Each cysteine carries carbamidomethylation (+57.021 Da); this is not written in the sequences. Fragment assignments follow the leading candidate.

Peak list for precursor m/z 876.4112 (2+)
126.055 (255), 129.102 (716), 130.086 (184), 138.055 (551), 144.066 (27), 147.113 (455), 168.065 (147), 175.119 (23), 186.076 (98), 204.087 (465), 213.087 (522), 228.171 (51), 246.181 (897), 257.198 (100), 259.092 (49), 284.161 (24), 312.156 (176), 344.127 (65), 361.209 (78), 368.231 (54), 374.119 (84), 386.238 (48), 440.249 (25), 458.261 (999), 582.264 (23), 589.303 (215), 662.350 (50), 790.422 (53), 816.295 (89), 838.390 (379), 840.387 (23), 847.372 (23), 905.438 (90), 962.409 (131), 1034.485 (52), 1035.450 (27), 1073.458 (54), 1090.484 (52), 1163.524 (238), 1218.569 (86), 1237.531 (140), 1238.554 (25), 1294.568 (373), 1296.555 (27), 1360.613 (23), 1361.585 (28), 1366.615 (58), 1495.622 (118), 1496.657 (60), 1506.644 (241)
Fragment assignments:
y4	458.261
y2	246.181
y1-H2O	129.102
internal-PD	213.087
y1	147.113
b10	1294.568
b12	1506.644
b9	1163.524
y5	589.303
y1-NH3	130.086
internal-PDV	312.156
y10	1237.531
y8	962.409
y12	1495.622
b2	257.198
b7	905.438
internal-DEE	374.119
y3	361.209
internal-MPD	344.127
b3-H2O	368.231
y9-NH3	1073.458
b6	790.422
y9	1090.484
b8	1034.485
y2-H2O	228.171
b5	662.350
internal-EE	259.092
b3	386.238
y4-H2O	440.249
b9++	582.264
Peptide candidates:
1. KKEEFQDEEMPDVK, secure, 99%
Mass error: -0.3 ppm | Explained intensity: 72% | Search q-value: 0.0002

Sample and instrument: The sample comes from Arabidopsis thaliana. Peptides were produced with trypsin as the protease. MS used: Q Exactive.